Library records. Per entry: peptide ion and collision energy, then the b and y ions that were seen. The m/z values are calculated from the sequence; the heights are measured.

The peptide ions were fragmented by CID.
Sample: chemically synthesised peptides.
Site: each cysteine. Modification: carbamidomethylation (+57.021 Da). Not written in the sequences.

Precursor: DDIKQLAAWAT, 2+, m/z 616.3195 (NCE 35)
191.103	5	y2
344.145	2	b3
377.182	13	y3
428.232	2	b8++
448.219	8	y4
472.240	2	b4
501.293	7	y9++
519.256	8	y5
521.272	38	b9++
556.790	100	b10++
558.806	4	y10++
600.299	3	b5
632.340	2	y6
713.383	15	b6
760.399	4	y7
784.420	24	b7
855.457	48	b8
888.494	4	y8
1041.536	37	b9
1112.573	3	b10

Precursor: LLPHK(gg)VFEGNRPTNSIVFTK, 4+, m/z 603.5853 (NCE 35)
227.175	3	b2
388.224	2	y10+++
401.750	2	b6++
461.287	1	b4
475.285	3	b7++
494.297	1	y4
537.283	6	y14+++
539.806	2	b8++
667.365	9	y12++
729.055	100	y18+++
731.886	10	y13++
766.750	1	y19+++
805.420	15	y14++

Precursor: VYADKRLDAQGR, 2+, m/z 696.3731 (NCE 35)
263.139	2	b2
360.199	1	y3
408.228	2	y7++
431.236	45	y4
449.203	1	b4
472.275	100	y8++
529.789	3	y9++
546.263	3	y5
565.307	1	y10++
646.839	2	y11++
659.347	8	y6
733.399	2	b6
943.543	2	y8
961.510	35	b8
1217.627	3	b11

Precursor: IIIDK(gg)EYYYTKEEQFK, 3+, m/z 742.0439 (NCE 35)
227.175	6	b2
294.181	1	y2
340.259	1	b3
404.714	1	y6++
422.240	1	y3
455.286	4	b4
536.769	6	y8++
551.282	2	y4
618.301	6	y9++
680.325	5	y5
697.424	2	b5
699.832	6	y10++
764.354	9	y11++
808.420	3	y6
826.467	2	b6
885.423	26	y12++
909.468	4	y7
942.936	31	y13++
965.975	1	b14++
989.530	2	b7
999.478	100	y14++
1039.510	1	b15++
1056.020	17	y15++
1072.531	2	y8
1152.594	1	b8
1235.594	1	y9

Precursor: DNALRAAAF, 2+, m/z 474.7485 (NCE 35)
166.086	41	y1
230.077	22	b2
237.123	43	y2
285.653	2	b5++
301.114	21	b3
308.160	3	y3
321.172	2	b6++
356.690	5	b7++
360.214	2	y7++
379.198	9	y4
392.209	38	b8++
414.198	9	b4
417.235	3	y8++
535.299	30	y5
570.299	14	b5
641.337	10	b6
648.383	33	y6
712.374	68	b7
719.420	26	y7
783.411	100	b8

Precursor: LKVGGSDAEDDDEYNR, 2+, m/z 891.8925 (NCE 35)
289.162	4	y2
341.255	17	b3
364.701	2	b8++
398.276	5	b4
429.222	2	b9++
452.225	27	y3
455.298	4	b5
486.735	2	b10++
528.199	1	y8++
542.330	9	b6
544.249	2	b11++
563.718	6	y9++
581.268	73	y4
601.762	1	b12++
621.231	2	y10++
657.357	48	b7
664.747	2	y11++
693.258	2	y12++
696.295	68	y5
721.769	6	y13++
728.394	15	b8
747.815	5	b14++
771.303	53	y14++
804.837	2	b15++
811.322	73	y6
835.350	52	y15++
857.436	28	b9
926.349	51	y7
972.463	49	b10
1055.391	36	y8
1087.490	52	b11
1126.428	93	y9
1202.517	49	b12
1241.455	30	y10
1328.487	25	y11
1331.560	17	b13
1385.509	27	y12
1442.530	100	y13
1494.623	5	b14
1541.599	96	y14
1608.666	6	b15

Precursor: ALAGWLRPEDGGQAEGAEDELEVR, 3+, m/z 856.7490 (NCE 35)
274.187	9	y2
313.187	1	b4
384.729	1	b7++
403.230	15	y3
433.256	3	b8++
445.217	1	y7++
480.735	2	y8++
499.266	12	b5
516.314	10	y4
555.291	3	b10++
573.767	5	y10++
609.286	15	y11++
612.350	18	b6
645.357	11	y5
673.315	2	y12++
676.341	35	b13++
701.826	7	y13++
711.860	68	b14++
730.337	5	y14++
760.384	41	y6
768.452	46	b7
776.381	100	b15++
787.850	9	y15++
804.892	32	b16++
840.410	67	b17++
889.426	45	y7
900.898	68	y17++
904.932	20	b18++
960.463	23	y8
962.445	13	b19++
978.948	35	y18++
994.547	7	b9
1017.485	94	y9
1026.967	23	b20++
1035.490	45	y19++
1083.509	37	b21++
1109.574	7	b10
1128.530	17	y20++
1146.527	29	y10
1148.030	38	b22++
1157.041	22	y21++
1166.595	5	b11
1192.559	38	y22++
1197.564	38	b23++
1217.564	20	y11
1223.617	4	b12
1351.675	8	b13
1422.712	5	b14
1459.666	2	y14

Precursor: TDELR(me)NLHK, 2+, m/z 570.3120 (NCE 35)
217.082	3	b2
284.172	8	y2
341.211	1	y5++
346.124	5	b3
372.188	1	b6++
397.256	1	y3
397.753	23	y6++
428.730	2	b7++
459.209	2	b4
462.275	81	y7++
497.259	100	b8++
511.299	8	y4
519.788	3	y8++
629.325	3	b5
681.415	4	y5
743.368	6	b6
794.500	3	y6
856.452	60	b7
923.542	1	y7
993.511	59	b8